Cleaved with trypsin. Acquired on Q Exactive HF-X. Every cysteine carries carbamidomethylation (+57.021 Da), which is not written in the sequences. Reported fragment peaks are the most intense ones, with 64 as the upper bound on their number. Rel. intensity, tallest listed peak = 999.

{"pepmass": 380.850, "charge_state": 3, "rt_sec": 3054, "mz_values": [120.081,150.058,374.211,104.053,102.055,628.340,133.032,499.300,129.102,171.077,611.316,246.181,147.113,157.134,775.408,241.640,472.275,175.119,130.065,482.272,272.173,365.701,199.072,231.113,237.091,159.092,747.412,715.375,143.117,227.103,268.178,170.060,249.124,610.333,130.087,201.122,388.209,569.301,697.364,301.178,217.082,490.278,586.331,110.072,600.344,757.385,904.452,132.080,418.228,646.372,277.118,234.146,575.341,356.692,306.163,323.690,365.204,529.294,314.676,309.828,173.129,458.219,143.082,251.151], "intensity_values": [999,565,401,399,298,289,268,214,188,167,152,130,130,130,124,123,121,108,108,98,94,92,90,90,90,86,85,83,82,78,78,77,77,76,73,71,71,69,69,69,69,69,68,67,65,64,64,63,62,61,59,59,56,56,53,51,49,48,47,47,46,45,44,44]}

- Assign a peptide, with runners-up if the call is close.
  1. KRVDEFESM (99%)

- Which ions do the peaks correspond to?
  102.055 → imm(E)
104.053 → imm(M)
120.081 → imm(F)
150.058 → y(1)
199.072 → internal ES-H2O
217.082 → internal ES
237.091 → y(2)
241.640 → b(4)-NH3++
249.124 → internal EF-CO
268.178 → b(2)-NH3
277.118 → internal EF
306.163 → b(5)-NH3++
314.676 → b(5)++
388.209 → b(6)++
482.272 → b(4)-NH3
499.300 → b(4)
600.344 → a(5)
610.333 → b(5)-H2O
611.316 → b(5)-NH3
628.340 → b(5)
747.412 → a(6)
775.408 → b(6)
904.452 → b(7)

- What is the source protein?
  FERM domain-containing protein (DPMN_055454, A0A9D4CQT9, Dreissena polymorpha), residues 558 to 566.

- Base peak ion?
  The annotation at m/z 120.081 is imm(F), which stands for the immonium ion of phenylalanine.

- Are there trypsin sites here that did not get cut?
  The count is 2, after K1 and R2.

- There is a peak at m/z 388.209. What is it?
  At m/z 388.209 the ion is b(6)++, which denotes the first 6 residues (KRVDEF), charge 2+.